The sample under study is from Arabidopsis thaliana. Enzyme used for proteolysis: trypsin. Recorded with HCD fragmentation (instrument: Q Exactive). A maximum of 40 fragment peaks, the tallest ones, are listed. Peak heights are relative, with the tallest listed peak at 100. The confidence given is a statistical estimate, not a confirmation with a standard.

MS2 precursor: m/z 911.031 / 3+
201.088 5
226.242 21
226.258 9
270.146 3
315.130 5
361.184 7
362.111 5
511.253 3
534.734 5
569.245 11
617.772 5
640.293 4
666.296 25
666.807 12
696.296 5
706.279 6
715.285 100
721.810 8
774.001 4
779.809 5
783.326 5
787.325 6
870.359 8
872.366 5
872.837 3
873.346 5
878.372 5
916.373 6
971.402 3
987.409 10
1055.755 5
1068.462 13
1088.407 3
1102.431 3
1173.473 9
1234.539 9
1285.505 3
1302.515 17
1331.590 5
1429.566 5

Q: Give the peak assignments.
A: b2 (201.088); b3 (315.130); y3 (361.184); internal PPS(+79.97) (362.111); b5 (511.253); y10 2+ (534.734); y11-H3PO4 2+ (569.245); y12-H3PO4 2+ (617.772); b6 (640.293); y13-H3PO4 2+ (666.296); y6 (696.296); y13-H2O 2+ (706.279); y13 2+ (715.285); y14 2+ (779.809); y7 (783.326); b7 (787.325); y8 (870.359); y16 2+ (872.837); y16 2+ 13C (873.346); prec-H3PO4 3+ (878.372); b8 (916.373); y9 (971.402); b9 (987.409); y10 (1068.462); b11 (1173.473); y12-H3PO4 (1234.539); b12 (1302.515); y13-H3PO4 (1331.590); y13 (1429.566)

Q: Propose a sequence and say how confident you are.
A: AENPVEM(+15.99)EAGEEPPS(+79.97)PTSSGYDGER, 0.99

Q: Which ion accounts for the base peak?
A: It is y13 2+ at m/z 715.285: the last 13 residues (PPSPTSSGYDGER), charge 2+.